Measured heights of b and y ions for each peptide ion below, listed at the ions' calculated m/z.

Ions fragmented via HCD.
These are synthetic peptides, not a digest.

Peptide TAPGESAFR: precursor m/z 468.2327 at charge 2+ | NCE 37
763.373 : 300 y7
666.321 : 999 y6
609.299 : 230 y5
480.257 : 270 y4
393.224 : 30 y3
382.190 : 270 y7^2
327.166 : 60 b4
322.187 : 50 y2
175.119 : 270 y1
173.092 : 110 b2

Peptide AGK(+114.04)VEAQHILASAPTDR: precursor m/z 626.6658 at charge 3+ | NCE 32
1279.675 : 20 y12
1080.580 : 90 y10
943.521 : 260 y9
935.469 : 80 b8
903.977 : 20 y16^2
875.466 : 30 y15^2
830.437 : 999 y8
798.410 : 100 b7
754.397 : 330 y14^2
717.353 : 569 y7
704.863 : 210 y13^2
670.352 : 50 b6
646.315 : 330 y6
640.341 : 60 y12^2
616.841 : 20 b11^2
604.823 : 30 y11^2
599.315 : 40 b5
581.322 : 30 b10^2
559.283 : 110 y5
540.793 : 140 y10^2
524.780 : 60 b9^2
488.246 : 210 y4
470.272 : 110 b4
468.238 : 160 b8^2
371.204 : 350 b3
300.161 : 40 b5^2
244.627 : 20 y4^2
175.119 : 140 y1
129.066 : 30 b2

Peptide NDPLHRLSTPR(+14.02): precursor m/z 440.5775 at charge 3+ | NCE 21
603.341 : 70 y10^2
545.828 : 999 y9^2
517.773 : 90 b9^2
497.301 : 40 y8^2
474.267 : 10 y4
440.759 : 110 y7^2
423.733 : 10 b7^2
372.230 : 30 y6^2
327.130 : 10 b3
230.077 : 140 b2

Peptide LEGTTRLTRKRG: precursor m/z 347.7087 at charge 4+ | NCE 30
573.347 : 20 y10^2
425.581 : 999 y11^3
382.567 : 639 y10^3
365.738 : 60 y6^2
363.560 : 50 y9^3
360.235 : 30 y3
329.877 : 10 y8^3
309.196 : 10 y5^2
243.134 : 20 b2

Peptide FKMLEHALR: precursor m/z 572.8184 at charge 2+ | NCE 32
997.561 : 30 y8
970.518 : 20 b8
869.466 : 999 y7
786.397 : 20 b6
738.426 : 420 y6
649.338 : 20 b5
625.342 : 260 y5
520.295 : 30 b4
499.284 : 300 y8^2
496.299 : 250 y4
435.237 : 110 y7^2
407.211 : 140 b3
369.716 : 20 y6^2
359.240 : 60 y3
288.203 : 30 y2
276.171 : 210 b2
248.653 : 10 y4^2
175.119 : 240 y1

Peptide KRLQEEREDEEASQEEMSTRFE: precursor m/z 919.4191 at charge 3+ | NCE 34
1314.563 : 70 y11
1243.526 : 120 y10
1236.527 : 150 y20^2
1184.602 : 60 b9
1179.985 : 50 y19^2
1156.494 : 80 y9
1153.514 : 40 b19^2
1115.956 : 50 y18^2
1059.474 : 50 b17^2
1051.434 : 210 y17^2
1028.435 : 170 y8
993.954 : 270 b16^2
986.913 : 150 y16^2
929.432 : 220 b15^2
899.393 : 310 y7
864.911 : 130 b14^2
800.882 : 80 b13^2
784.431 : 100 b6
770.350 : 280 y6
757.366 : 90 b12^2
721.847 : 220 b11^2
657.326 : 150 b10^2
655.389 : 240 b5
639.310 : 200 y5
592.805 : 999 b9^2
552.278 : 50 y4
535.291 : 100 b8^2
526.346 : 220 b4
470.770 : 100 b7^2
451.230 : 60 y3
295.129 : 120 y2
285.203 : 120 b2
148.060 : 80 y1

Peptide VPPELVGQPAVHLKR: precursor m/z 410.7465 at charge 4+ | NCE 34
820.515 : 180 y7
723.462 : 180 y6
692.398 : 30 b7
652.425 : 210 y5
635.376 : 80 b6
553.357 : 380 y4
536.308 : 410 b5
503.301 : 50 y9^2
423.224 : 120 b4
416.298 : 190 y3
410.761 : 999 y7^2
362.235 : 180 y6^2
326.716 : 170 y5^2
303.214 : 80 y2
294.181 : 20 b3
277.182 : 230 y4^2
274.177 : 70 y7^3
197.128 : 100 b2
175.119 : 190 y1

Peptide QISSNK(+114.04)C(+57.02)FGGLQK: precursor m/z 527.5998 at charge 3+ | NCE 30
1193.537 : 10 b10
1165.578 : 20 y9
1051.535 : 50 y8
809.397 : 569 y7
772.395 : 30 b6
726.867 : 30 y12^2
717.843 : 20 b12^2
670.325 : 260 y11^2
653.814 : 10 b11^2
649.367 : 849 y6
626.809 : 80 y10^2
583.293 : 120 y9^2
530.257 : 110 b5
526.271 : 170 y8^2
502.298 : 999 y5
445.277 : 200 y4
405.202 : 60 y7^2
388.255 : 70 y3
386.701 : 70 b6^2
329.182 : 30 b3
325.187 : 40 y6^2
275.171 : 160 y2
251.653 : 20 y5^2
242.150 : 120 b2
147.113 : 230 y1

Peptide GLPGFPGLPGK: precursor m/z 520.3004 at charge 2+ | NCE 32
869.488 : 150 y9
772.435 : 180 y8
715.414 : 100 y7
569.308 : 150 b6
568.345 : 529 y6
472.255 : 30 b5
471.293 : 30 y5
435.248 : 999 y9^2
358.211 : 40 y7^2
301.187 : 370 y3
284.676 : 30 y6^2
268.166 : 20 b3
204.134 : 30 y2
171.113 : 40 b2
147.113 : 30 y1

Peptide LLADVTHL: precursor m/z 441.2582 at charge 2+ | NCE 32
768.425 : 230 y7
750.414 : 20 b7
655.341 : 909 y6
584.304 : 240 y5
469.277 : 160 y4
370.208 : 390 y3
269.161 : 999 y2
227.175 : 320 b2
132.102 : 50 y1

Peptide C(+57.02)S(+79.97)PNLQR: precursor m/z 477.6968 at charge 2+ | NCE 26
794.356 : 50 y6
652.216 : 30 b5
627.357 : 999 y5
539.132 : 20 b4
530.305 : 150 y4
416.262 : 140 y3
328.036 : 430 b2
314.182 : 150 y5^2
303.178 : 260 y2
175.119 : 240 y1